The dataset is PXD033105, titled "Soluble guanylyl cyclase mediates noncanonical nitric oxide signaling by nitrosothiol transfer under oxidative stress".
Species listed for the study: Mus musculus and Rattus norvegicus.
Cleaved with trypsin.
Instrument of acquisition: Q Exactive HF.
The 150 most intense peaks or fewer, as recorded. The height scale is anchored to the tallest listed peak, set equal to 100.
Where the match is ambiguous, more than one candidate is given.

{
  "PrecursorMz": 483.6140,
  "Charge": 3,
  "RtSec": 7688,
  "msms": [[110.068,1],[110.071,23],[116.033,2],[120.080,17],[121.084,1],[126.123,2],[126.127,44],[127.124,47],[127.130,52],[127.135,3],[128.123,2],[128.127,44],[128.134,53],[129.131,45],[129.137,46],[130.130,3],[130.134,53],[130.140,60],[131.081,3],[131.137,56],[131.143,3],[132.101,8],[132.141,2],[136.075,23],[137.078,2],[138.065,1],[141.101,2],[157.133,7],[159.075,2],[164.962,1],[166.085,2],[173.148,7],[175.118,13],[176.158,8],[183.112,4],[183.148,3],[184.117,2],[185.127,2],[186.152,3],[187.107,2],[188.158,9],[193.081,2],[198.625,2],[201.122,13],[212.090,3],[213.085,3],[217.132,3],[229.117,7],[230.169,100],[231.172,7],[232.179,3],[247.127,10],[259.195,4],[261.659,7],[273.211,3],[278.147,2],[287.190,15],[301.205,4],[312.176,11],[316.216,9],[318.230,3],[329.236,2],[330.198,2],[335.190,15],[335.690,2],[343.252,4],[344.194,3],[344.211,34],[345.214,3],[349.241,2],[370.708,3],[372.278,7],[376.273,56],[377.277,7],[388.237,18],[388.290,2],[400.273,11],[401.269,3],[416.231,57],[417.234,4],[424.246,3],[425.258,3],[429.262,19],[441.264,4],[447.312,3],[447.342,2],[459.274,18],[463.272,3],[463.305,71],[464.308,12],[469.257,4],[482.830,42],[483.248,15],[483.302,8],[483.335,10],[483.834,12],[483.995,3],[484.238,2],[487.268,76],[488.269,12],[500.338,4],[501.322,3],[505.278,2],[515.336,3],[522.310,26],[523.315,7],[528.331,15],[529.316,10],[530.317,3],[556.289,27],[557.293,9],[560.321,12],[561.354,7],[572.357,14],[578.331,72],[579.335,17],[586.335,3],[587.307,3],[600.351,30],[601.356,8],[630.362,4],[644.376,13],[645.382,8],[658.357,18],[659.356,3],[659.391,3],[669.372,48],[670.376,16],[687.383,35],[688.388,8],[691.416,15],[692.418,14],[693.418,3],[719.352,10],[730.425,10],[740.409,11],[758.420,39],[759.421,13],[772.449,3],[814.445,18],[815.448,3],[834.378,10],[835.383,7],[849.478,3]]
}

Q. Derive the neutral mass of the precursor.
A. Neutral mass = 3 × (m/z − 1.00728) = 1447.820 Da.

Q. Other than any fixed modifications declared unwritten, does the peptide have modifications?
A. Yes. Present: a TMT 6/10/11-plex tag on the N-terminus and a TMT 6/10/11-plex tag on K10.

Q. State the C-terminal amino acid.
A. K, lysine.

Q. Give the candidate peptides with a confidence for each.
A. [TMT6plex]-GEALSALDSK[TMT6plex], confident, 99%

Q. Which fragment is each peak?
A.
ion	m/z
y1	376.273
y2	463.305
y3	578.331
y4	691.416
y6	849.478
b1	287.190
b2	416.231
b3	487.268
b4	600.351
b5	687.383
b6	758.420
y3-H2O	560.321
b3-H2O	469.257
b5-H2O	669.372
b6-H2O	740.409
a1	259.195
a2	388.237
a3	459.274
a4	572.357
a5	659.391
a6	730.425
int. SA-CO	131.081
int. AL-CO	157.133
int. SA	159.075
int. LS-H2O	183.112
int. AL	185.127
int. LS	201.122
int. LD	229.117
whole tag	230.169
tag reporter	126.123
tag reporter	126.127
tag reporter	127.124
tag reporter	127.130
tag reporter	127.135
tag reporter	128.123
tag reporter	128.127
tag reporter	128.134
tag reporter	129.131
tag reporter	129.137
tag reporter	130.130
tag reporter	130.134
tag reporter	130.140
tag reporter	131.137
tag reporter	131.143
tag reporter isotope	132.141
whole tag isotope	231.172
y1 isotope	377.277
b2 isotope	417.234
y2 isotope	464.308
b3 isotope	488.269
y3 isotope	579.335
b4 isotope	601.356
b5-H2O isotope	670.376
b5 isotope	688.388
y4 isotope	692.418
y4 2nd isotope	693.418
b6 isotope	759.421

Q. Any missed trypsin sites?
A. There are none.

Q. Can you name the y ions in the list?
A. y1, y2, y3, y4 and y6.

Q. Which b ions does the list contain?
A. b1, b2, b3, b4, b5 and b6.

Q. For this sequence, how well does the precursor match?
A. Theory gives m/z 483.6169; the error is then -6.0 ppm.